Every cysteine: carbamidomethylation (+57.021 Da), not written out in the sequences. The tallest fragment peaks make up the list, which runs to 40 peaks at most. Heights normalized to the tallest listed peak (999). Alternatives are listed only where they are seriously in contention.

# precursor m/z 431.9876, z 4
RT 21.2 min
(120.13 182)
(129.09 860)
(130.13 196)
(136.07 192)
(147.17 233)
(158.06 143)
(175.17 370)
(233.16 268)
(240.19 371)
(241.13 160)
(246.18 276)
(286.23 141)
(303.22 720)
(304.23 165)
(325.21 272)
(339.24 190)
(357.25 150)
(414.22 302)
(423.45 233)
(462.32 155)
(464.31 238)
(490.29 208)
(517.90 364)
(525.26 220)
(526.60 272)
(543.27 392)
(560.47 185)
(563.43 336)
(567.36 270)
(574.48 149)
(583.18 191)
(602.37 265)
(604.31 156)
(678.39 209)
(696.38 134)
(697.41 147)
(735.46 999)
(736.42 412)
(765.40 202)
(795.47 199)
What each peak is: {"175.17": "y1 +R", "246.18": "y2 +A", "303.22": "y3 +G", "560.47": "y5 +QE", "414.22": "y11^3", "490.29": "y13^3 +VE", "357.25": "b3 +Q(deam)KV", "696.38": "b6 +EPL", "462.32": "b8^2 +RA", "158.06": "y1-NH3", "286.23": "y3-NH3", "240.19": "b2-H2O", "339.24": "b3-H2O", "678.39": "b6-H2O", "574.48": "b10-H2O^2", "517.90": "b14^3 or b9-H2O^2", "583.18": "b5 or b10^2"}
Peptide matches:
- Q(deam)KVEPLRAELQEGAR (more likely than not, 65%)
- QKVEPLR(cit)AELQEGAR (less likely, 25%)
Too few site-determining ions to place the modification firmly.
Observed mass: 1723.921 Da

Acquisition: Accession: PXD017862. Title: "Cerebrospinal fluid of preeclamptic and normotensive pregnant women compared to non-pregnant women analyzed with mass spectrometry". Species of origin: Homo sapiens. Proteolytic enzyme: trypsin. Setup: Orbitrap Fusion Lumos, HCD. Fragment tolerance: 0.5 m/z.